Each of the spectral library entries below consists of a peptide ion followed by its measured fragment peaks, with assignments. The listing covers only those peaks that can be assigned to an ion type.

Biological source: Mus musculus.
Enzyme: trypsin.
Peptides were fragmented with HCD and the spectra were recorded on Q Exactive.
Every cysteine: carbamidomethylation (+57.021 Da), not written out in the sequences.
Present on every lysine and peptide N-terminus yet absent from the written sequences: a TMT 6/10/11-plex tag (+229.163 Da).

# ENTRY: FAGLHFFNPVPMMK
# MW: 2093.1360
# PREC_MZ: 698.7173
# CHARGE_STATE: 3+
110.07/1000 <imm. H>
378.22/606 <b5(2+)>
618.38/567 <b4>
735.41/563 <y4>
230.17/381 <intact tag>
120.08/324 <imm. F>
376.27/222 <y1>
451.76/184 <b6(2+)>
755.44/148 <b5>
505.30/146 <b3>
507.32/143 <y2>
582.31/130 <b8(2+)>
590.39/110 <a4>
638.36/75 <y3>
727.44/66 <a5>
525.29/53 <b7(2+)>
229.10/45 <internal PM>
630.84/45 <b9(2+)>
931.53/40 <y6>
201.11/39 <internal PM-28>
262.12/33 <internal FN>
ID confidence: 99%

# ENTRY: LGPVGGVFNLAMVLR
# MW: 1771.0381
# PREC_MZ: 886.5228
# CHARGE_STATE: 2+
230.17/1000 <intact tag>
1429.79/401 <y14>
343.25/340 <b1>
315.26/324 <a1>
175.12/288 <y1>
400.27/247 <b2>
1176.65/194 <y11>
809.51/193 <b7>
1372.77/174 <y13>
120.08/153 <imm. F>
1070.62/146 <b9>
568.40/120 <a4>
710.44/108 <b6>
262.12/87 <internal FN>
596.40/82 <b4>
1254.74/76 <b11>
963.54/73 <y8>
271.18/70 <y2-17>
1119.63/62 <y10>
956.58/61 <b8>
155.08/45 <internal GP>
589.35/45 <y5>
781.51/44 <a7>
653.42/44 <b5>
158.09/43 <y1-17>
ID confidence: 99%